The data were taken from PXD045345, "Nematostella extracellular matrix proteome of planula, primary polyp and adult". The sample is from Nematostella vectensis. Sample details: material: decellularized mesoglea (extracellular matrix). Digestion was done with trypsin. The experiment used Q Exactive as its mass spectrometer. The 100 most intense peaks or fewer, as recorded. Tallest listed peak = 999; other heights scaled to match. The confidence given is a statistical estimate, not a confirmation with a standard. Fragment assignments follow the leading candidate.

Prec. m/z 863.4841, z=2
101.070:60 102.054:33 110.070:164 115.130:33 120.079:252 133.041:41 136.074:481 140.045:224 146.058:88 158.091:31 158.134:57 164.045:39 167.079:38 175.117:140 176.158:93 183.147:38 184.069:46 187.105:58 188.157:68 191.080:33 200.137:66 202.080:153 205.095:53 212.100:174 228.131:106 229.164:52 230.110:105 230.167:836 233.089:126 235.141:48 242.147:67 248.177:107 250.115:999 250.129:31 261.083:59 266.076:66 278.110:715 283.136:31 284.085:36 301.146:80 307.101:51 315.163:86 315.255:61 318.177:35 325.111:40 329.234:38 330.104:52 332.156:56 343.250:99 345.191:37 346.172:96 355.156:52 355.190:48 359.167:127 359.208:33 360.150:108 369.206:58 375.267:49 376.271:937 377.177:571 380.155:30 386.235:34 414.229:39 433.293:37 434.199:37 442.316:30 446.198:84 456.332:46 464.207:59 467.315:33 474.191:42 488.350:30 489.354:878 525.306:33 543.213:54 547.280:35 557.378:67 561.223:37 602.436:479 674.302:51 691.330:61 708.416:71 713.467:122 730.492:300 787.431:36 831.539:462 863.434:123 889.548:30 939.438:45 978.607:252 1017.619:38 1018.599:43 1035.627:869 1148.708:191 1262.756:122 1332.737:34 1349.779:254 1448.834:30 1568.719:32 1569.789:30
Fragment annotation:
m/z 376.271: y1 +K[TMT6plex]
m/z 489.354: y2 +L
m/z 602.436: y3 +I
m/z 730.492: y4 +Q
m/z 831.539: y5 +T
m/z 978.607: y6 +F
m/z 1035.627: y7 +G
m/z 1148.708: y8 +L
m/z 1262.756: y9 +N
m/z 1349.779: y10 +S
m/z 278.110: b2 +NY
m/z 377.177: b3 +V
m/z 464.207: b4 +S
m/z 691.330: b6 +NL
m/z 713.467: y4-NH3
m/z 1017.619: y7-H2O
m/z 1018.599: y7-NH3
m/z 261.083: b2-NH3
m/z 359.167: b3-H2O
m/z 360.150: b3-NH3
m/z 446.198: b4-H2O
m/z 561.223: b5-NH3
m/z 674.302: b6-NH3
m/z 250.115: a2
m/z 184.069: internal SN-H2O
m/z 187.105: internal VS
m/z 200.137: internal NL-CO
m/z 202.080: internal SN
m/z 205.095: internal GF
m/z 212.100: internal TQ-H2O
m/z 228.131: internal NL
m/z 230.110: internal TQ
m/z 242.147: internal QI
m/z 283.136: internal VSN-H2O
m/z 301.146: internal VSN
m/z 315.163: internal SNL
m/z 318.177: internal LGF
m/z 414.229: internal VSNL
m/z 434.199: internal GFTQ
m/z 101.070: imm(Q)
m/z 120.079: imm(F)
m/z 136.074: imm(Y)
m/z 230.167: intact tag
Best hit: NYVSNLGFTQILK[TMT6plex]
Certainty: 0.99
Modified residues: a TMT 6/10/11-plex tag on K13; Formula: C77[13C]4H129N18[15N]O22; Calculated mass: 1724.9664 Da; Error: -7.4 ppm; Explained intensity: 76%; Bonds covered: 11 of 12; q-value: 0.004; From protein: ELMO domain-containing protein (NEMVEDRAFT_v1g171873, A7SLG8); Protein positions: 490-502; Protein's organism: Nematostella vectensis; Observed mass: 1724.954 Da; Order taken from the database: N1-Y2